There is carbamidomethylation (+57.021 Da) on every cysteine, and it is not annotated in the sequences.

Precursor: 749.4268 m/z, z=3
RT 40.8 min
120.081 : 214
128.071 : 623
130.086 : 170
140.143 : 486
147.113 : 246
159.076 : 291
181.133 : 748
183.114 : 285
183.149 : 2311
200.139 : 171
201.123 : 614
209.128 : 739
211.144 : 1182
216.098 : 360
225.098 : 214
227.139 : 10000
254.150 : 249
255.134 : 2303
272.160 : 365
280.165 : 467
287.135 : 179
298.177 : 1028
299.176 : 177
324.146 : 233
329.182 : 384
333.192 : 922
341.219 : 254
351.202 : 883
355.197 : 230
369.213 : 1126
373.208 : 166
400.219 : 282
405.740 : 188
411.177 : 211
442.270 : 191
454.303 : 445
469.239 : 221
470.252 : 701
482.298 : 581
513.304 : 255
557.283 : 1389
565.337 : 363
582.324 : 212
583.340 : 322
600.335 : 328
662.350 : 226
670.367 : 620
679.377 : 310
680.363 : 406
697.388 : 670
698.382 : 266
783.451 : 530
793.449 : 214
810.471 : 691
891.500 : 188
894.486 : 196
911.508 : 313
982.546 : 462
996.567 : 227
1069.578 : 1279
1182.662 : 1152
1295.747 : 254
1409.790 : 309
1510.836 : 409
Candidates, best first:
#1 (+26.02)-EVPLSALTNILSAQLISHWK (0.85)
Calculated monoisotopic mass: 2245.2471 Da; Mass error: +5.1 ppm; Backbone bonds with an ion: 15 of 19; Protein match: Plasminogen activator inhibitor 1 (SERPINE1, P05121); Species: Homo sapiens; Neutral mass: 2245.259 Da
Fragment ions: 147.113 -> y1, 333.192 -> y2, 470.252 -> y3, 557.283 -> y4, 670.367 -> y5, 783.451 -> y6, 911.508 -> y7, 982.546 -> y8, 1069.578 -> y9, 1182.662 -> y10, 1295.747 -> y11, 1409.790 -> y12, 1510.836 -> y13, 891.500 -> y16^2, 996.567 -> y18^2, 255.134 -> b2, 130.086 -> y1-NH3, 894.486 -> y7-NH3, 128.071 -> a1, 227.139 -> a2, 159.076 -> internal SA, 183.114 -> internal LS-H2O, 183.149 -> internal PL-CO, 201.123 -> internal LS, 211.144 -> internal PL, 216.098 -> internal TN, 225.098 -> internal SH, 254.150 -> internal LSA-H2O, 272.160 -> internal LSA, 280.165 -> internal PLS-H2O, 287.135 -> internal SAQ, 298.177 -> internal PLS, 324.146 -> internal HW, 329.182 -> internal LTN, 341.219 -> internal NIL, 369.213 -> internal PLSA, 373.208 -> internal SALT, 400.219 -> internal ALTN, 411.177 -> internal SHW, 482.298 -> internal PLSAL, 583.340 -> internal PLSALT

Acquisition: The analysed material came from Homo sapiens. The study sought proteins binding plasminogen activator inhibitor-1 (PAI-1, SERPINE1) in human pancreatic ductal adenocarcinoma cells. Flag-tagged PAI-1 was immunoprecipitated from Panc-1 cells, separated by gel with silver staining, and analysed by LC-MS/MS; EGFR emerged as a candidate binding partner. Sample conditions: strain: Panc-1; material: pancreatic ductal adenocarcinoma cells; treatment: pull-down with bait Flag-PAI-1; extract: anti-Flag immunoprecipitate. Digested with trypsin. Fragmentation: HCD; instrument: Q Exactive Plus.